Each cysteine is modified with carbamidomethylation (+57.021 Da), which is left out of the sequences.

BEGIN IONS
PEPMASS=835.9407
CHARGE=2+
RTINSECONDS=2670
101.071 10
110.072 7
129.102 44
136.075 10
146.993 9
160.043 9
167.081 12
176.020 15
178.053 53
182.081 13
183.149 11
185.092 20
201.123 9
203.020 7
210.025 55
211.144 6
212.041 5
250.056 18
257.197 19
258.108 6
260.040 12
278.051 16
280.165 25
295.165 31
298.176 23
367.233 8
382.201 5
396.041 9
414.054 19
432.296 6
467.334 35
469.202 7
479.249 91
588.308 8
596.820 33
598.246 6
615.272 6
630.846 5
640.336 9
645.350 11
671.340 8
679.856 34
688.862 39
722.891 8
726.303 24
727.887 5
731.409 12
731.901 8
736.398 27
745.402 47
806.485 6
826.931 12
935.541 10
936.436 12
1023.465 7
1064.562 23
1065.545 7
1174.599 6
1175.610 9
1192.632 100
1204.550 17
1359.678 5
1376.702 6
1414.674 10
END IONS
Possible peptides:
1. KKPLPGNAEEQPSLY 0.99
Modified residues: none; From protein: Novel acetylcholine receptor chaperone (TMEM35A, Q53FP2); Residues: 142-156; Specificity: one end was not made by the enzyme; Order not shown by the fragments: P3-L4, P5-N7
Matched peaks:
182.081 y_1 +Y
295.165 y_2 +L
382.201 y_3 +S
479.249 y_4 +P
936.436 y_8
1204.550 y_11 +PGN
1414.674 y_13 +PL
257.197 b_2 +KK
467.334 b_4 +PL
806.485 b_8
935.541 b_9 +E
1064.562 b_10 +E
1192.632 b_11 +Q
596.820 b_11++
645.350 b_12++ +P
1376.702 b_13 +S
688.862 b_13++
745.402 b_14++ +L
1175.610 b_11-NH3
588.308 b_11-NH3++
1359.678 b_13-NH3
679.856 b_13-H2O++
736.398 b_14-H2O++
826.931 parent-H2O++
167.081 PS-H2O internal
183.149 PL-CO internal
185.092 PS internal
201.123 SL internal
211.144 PL internal
258.108 EQ internal
280.165 PSL-H2O internal
298.176 PSL internal
469.202 PGNAE internal
598.246 PGNAEE internal
101.071 imm Q
136.075 imm Y

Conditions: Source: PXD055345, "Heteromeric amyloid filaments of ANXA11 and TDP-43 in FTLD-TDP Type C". Sample organism: Homo sapiens. Experimental condition: material: prefrontal cortex, sarkosyl-insoluble filament extract; clinical group: FTLD-TDP type C; extract: sarkosyl-insoluble, chymotrypsin digest; fraction: 2. Digestion of the proteins employed chymotrypsin. These are HCD spectra acquired on Q Exactive Plus.